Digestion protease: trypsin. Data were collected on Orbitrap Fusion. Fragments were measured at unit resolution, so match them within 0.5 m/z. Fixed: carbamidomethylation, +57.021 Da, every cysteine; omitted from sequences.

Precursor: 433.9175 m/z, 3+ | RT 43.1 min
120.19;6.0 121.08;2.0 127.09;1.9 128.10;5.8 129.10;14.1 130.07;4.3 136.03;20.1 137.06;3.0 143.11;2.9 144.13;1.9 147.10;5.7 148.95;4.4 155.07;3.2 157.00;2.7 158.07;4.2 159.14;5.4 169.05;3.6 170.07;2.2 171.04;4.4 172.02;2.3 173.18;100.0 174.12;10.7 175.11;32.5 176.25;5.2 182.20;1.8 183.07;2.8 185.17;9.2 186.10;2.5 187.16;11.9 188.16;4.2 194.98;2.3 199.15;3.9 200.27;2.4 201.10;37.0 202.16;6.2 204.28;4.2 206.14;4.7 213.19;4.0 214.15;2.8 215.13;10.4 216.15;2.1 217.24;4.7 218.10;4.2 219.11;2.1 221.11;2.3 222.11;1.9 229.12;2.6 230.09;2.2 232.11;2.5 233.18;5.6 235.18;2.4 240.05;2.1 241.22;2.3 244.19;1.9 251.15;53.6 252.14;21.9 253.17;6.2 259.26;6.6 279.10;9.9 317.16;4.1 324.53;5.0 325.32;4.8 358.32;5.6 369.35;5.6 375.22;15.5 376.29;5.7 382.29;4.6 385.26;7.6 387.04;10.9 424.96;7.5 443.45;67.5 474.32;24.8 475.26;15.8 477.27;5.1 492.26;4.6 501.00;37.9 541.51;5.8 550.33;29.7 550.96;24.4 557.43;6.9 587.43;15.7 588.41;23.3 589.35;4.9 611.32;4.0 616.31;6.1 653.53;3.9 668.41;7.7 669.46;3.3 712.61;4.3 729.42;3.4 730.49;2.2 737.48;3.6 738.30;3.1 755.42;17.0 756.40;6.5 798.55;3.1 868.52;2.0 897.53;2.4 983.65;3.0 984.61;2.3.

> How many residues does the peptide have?
Length: 12 residues.

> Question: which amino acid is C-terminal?
Arginine (R).

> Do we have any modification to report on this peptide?
None to report.

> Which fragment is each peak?
175.11: y1
385.26: y3
387.04: y7^2
443.45: y8^2
501.00: y9^2
550.33: y10^2
201.10: b2
755.42: y7-17
173.18: a2
756.40: y7-17 iso1

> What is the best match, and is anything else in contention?
#1 SLVDLSGSRPLR (confidence 0.99)

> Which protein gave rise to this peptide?
Phosphomannomutase/phosphoglucomutase (MSMEG_1834, A0QTG6), residues 166 to 177.